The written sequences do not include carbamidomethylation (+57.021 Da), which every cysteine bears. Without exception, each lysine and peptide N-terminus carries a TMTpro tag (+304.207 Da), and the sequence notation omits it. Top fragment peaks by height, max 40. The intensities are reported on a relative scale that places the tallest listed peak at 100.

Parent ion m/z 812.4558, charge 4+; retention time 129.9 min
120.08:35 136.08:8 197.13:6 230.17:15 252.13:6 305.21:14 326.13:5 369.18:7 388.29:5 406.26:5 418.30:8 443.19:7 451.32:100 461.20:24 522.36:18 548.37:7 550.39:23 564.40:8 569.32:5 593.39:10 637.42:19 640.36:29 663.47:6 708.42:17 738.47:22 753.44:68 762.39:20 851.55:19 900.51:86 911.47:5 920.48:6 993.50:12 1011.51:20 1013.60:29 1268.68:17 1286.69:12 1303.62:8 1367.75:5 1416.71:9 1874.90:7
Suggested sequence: TYALFIGDTVLVDEDGPATILTSVK, secure
Theoretical neutral mass: 3245.7932 Da | Share of listed intensity explained: 68% | Bond coverage: 12 of 24 | Measured neutral mass: 3245.794 Da
Peaks accounted for: [(451.32, "y1 +K"), (550.39, "y2 +V"), (637.42, "y3 +S"), (738.47, "y4 +T"), (851.55, "y5 +L"), (406.26, "b1 +T"), (569.32, "b2 +Y"), (640.36, "b3 +A"), (753.44, "b4 +L"), (900.51, "b5 +F"), (1013.60, "b6 +I"), (1286.69, "b9 +GDT"), (1268.68, "b9-H2O"), (1367.75, "b10-H2O"), (120.08, "imm(F)"), (136.08, "imm(Y)"), (305.21, "cleaved tag")]

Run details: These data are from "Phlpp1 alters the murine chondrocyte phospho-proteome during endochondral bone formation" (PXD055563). The sample originates from Mus musculus. Sample details: material: chondrocytes; extract: total protein (unenriched); fraction: 10. The sample was digested using trypsin. Data acquired on Orbitrap Fusion Lumos.